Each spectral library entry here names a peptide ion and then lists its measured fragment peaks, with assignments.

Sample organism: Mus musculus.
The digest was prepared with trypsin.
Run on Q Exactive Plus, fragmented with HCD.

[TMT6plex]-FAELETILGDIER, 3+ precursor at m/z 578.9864
- 102.06 <22> <immonium E>
- 116.07 <9>
- 120.08 <7> <immonium F>
- 136.08 <8>
- 158.09 <8> <y1-NH3>
- 158.96 <11>
- 175.12 <55> <y1>
- 187.14 <19> <int(TI-CO)>
- 195.08 <11>
- 201.12 <6>
- 213.09 <15>
- 215.14 <10> <int(TI)>
- 230.17 <29> <tag ion>
- 243.13 <10> <int(EL)>
- 269.12 <9>
- 279.19 <6>
- 280.16 <7>
- 286.14 <21> <int(LGD)>
- 287.13 <8> <y2-NH3>
- 304.16 <6> <y2>
- 326.17 <6>
- 377.24 <16> <b1>
- 417.24 <48> <y3>
- 420.28 <6> <a2>
- 448.27 <27> <b2>
- 454.24 <6>
- 494.29 <7>
- 494.79 <7>
- 532.27 <8> <y4>
- 549.32 <13> <a3>
- 577.32 <100> <b3>
- 589.29 <75> <y5>
- 690.40 <45> <b4>
- 702.38 <53> <y6>
- 815.46 <6> <y7>
- 819.44 <41> <b5>
- 876.46 <8>
- 902.48 <45> <b6-H2O>
- 916.50 <7> <y8>
- 920.49 <29> <b6>
ID confidence: 0.99

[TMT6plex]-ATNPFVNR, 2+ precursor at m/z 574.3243
- 112.09 <7> <immonium R-NH3>
- 115.09 <6>
- 158.09 <13> <y1-NH3>
- 175.12 <59> <y1>
- 188.16 <9>
- 217.13 <12> <int(PF-CO)>
- 230.17 <63> <tag ion>
- 245.13 <14> <int(PF)>
- 248.18 <8>
- 252.99 <11>
- 258.65 <7>
- 272.13 <16> <y2-NH3>
- 273.21 <21> <a1>
- 301.21 <23> <b1>
- 307.18 <12>
- 344.20 <6> <int(PFV)>
- 358.23 <8>
- 359.17 <6> <int(NPF)>
- 366.72 <6>
- 402.26 <17> <b2>
- 472.27 <8>
- 509.29 <38>
- 510.29 <63>
- 516.30 <100> <b3>
- 542.29 <23>
- 542.86 <17>
- 552.31 <7>
- 565.32 <7> <precursor-H2O++>
- 565.81 <12> <precursor-NH3++>
- 583.05 <12>
- 615.32 <10> <y5-NH3>
- 632.35 <16> <y5>
- 732.42 <11> <a5>
- 746.39 <9> <y6>
- 760.42 <22> <b5>
- 847.44 <12> <y7>
- 859.49 <7> <b6>
- 918.48 <9>
- 989.52 <20>
- 990.51 <32>
ID confidence: 0.99

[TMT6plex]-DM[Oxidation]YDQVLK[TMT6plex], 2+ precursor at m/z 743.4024
- 173.15 <2>
- 188.16 <2>
- 230.17 <22> <tag ion>
- 248.18 <2>
- 273.21 <5>
- 317.20 <9> <a1>
- 345.20 <14> <b1>
- 376.27 <16> <y1>
- 400.24 <2>
- 428.23 <4> <b2-CH4SO>
- 489.36 <12> <y2>
- 537.29 <14>
- 563.30 <2>
- 588.43 <5> <y3>
- 591.29 <2> <b3-CH4SO>
- 608.32 <1>
- 642.44 <3>
- 675.39 <1>
- 699.46 <3> <y4-NH3>
- 702.40 <2>
- 702.90 <4>
- 706.32 <18> <b4-CH4SO>
- 711.40 <100> <precursor-CH4SO++>
- 716.48 <12> <y4>
- 735.89 <3>
- 770.32 <2> <b4>
- 831.51 <3> <y5>
- 834.38 <7> <b5-CH4SO>
- 898.37 <2> <b5>
- 933.45 <7> <b6-CH4SO>
- 994.57 <2> <y6>
- 997.45 <2> <b6>
- 1046.53 <4> <b7-CH4SO>
- 1077.61 <4> <y7-CH4SO>
- 1192.63 <2>
- 1193.64 <2>
- 1263.67 <4>
- 1264.68 <8>
- 1266.68 <7>
- 1328.67 <2>
ID confidence: 0.99

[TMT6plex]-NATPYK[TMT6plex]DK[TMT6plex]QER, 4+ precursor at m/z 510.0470
- 112.09 <9> <immonium R-NH3>
- 158.09 <9> <y1-NH3>
- 175.12 <65> <y1>
- 176.16 <8>
- 188.16 <9>
- 230.17 <77> <tag ion>
- 235.65 <11>
- 316.22 <9> <a1>
- 344.21 <27> <b1>
- 376.27 <7>
- 387.25 <12> <a2>
- 395.24 <59> <y4++>
- 415.25 <41> <b2>
- 452.75 <9> <y5++>
- 499.04 <18>
- 499.29 <20>
- 505.79 <7> <precursor-NH3++++>
- 506.04 <11> <precursor-NH3++++ isotope>
- 507.96 <14> <y8+++>
- 516.30 <32> <b3>
- 569.34 <11>
- 578.68 <8> <b9+++>
- 603.34 <14>
- 612.36 <14>
- 621.34 <11>
- 621.68 <41> <b10+++>
- 624.85 <35> <b7++>
- 627.02 <44>
- 627.35 <68>
- 627.68 <100>
- 632.35 <8>
- 683.88 <7>
- 733.40 <7> <int(PYK[TMT6plex]D)>
- 744.41 <7>
- 752.93 <8> <y8-NH3++>
- 761.44 <18> <y8++>
- 789.47 <7> <y4>
- 860.96 <12>
- 862.46 <12>
- 863.97 <16>
ID confidence: 0.99

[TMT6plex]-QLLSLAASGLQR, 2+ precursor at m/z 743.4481
- 109.08 <21>
- 120.08 <8>
- 158.09 <12> <y1-NH3>
- 175.12 <59> <y1>
- 175.16 <9>
- 176.16 <10>
- 188.16 <13>
- 201.10 <11>
- 230.17 <98> <tag ion>
- 248.18 <17>
- 268.14 <10>
- 269.12 <10>
- 286.15 <25> <y2-NH3>
- 330.23 <34> <a1>
- 343.25 <9>
- 358.23 <100> <b1>
- 428.28 <14>
- 443.32 <15> <a2>
- 471.31 <45> <b2>
- 473.77 <17>
- 477.23 <13>
- 584.40 <30> <b3>
- 631.35 <9> <y6>
- 653.42 <10> <b4-H2O>
- 671.43 <29> <b4>
- 702.38 <15> <y7>
- 734.44 <10> <precursor-H2O++>
- 734.94 <11> <precursor-NH3++>
- 735.44 <12> <precursor-NH3++ isotope>
- 784.51 <16> <b5>
- 815.47 <10> <y8>
- 855.55 <23> <b6>
- 902.50 <33> <y9>
- 926.58 <10> <b7>
- 1015.59 <25> <y10>
- 1128.67 <37> <y11>
- 1256.72 <8>
- 1311.74 <9>
- 1327.77 <17>
- 1328.77 <42>
ID confidence: 0.99

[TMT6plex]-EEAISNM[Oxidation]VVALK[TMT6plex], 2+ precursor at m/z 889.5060
- 173.15 <3>
- 176.16 <3>
- 188.16 <3>
- 230.17 <45> <tag ion>
- 248.18 <3>
- 331.22 <8> <a1>
- 359.21 <18> <b1>
- 376.27 <36> <y1>
- 460.26 <7> <a2>
- 488.25 <27> <b2>
- 489.36 <17> <y2>
- 510.75 <5>
- 531.30 <6> <a3>
- 559.29 <35> <b3>
- 560.39 <23> <y3>
- 644.38 <7> <a4>
- 659.46 <14> <y4>
- 672.37 <22> <b4>
- 758.53 <6> <y5>
- 759.41 <10> <b5>
- 821.99 <4>
- 841.57 <5> <y6-CH4SO>
- 845.45 <6> <a6>
- 848.50 <5>
- 849.00 <8>
- 855.44 <4> <b6-H2O>
- 857.51 <100> <precursor-CH4SO++>
- 873.45 <10> <b6>
- 882.00 <4>
- 955.61 <3> <y7-CH4SO>
- 956.48 <9> <b7-CH4SO>
- 1001.54 <5>
- 1020.48 <3> <b7>
- 1042.64 <10> <y8-CH4SO>
- 1055.55 <8> <b8-CH4SO>
- 1154.62 <6> <b9-CH4SO>
- 1155.73 <3> <y9-CH4SO>
- 1225.66 <4> <b10-CH4SO>
- 1556.89 <5>
- 1559.89 <4>
ID confidence: 0.99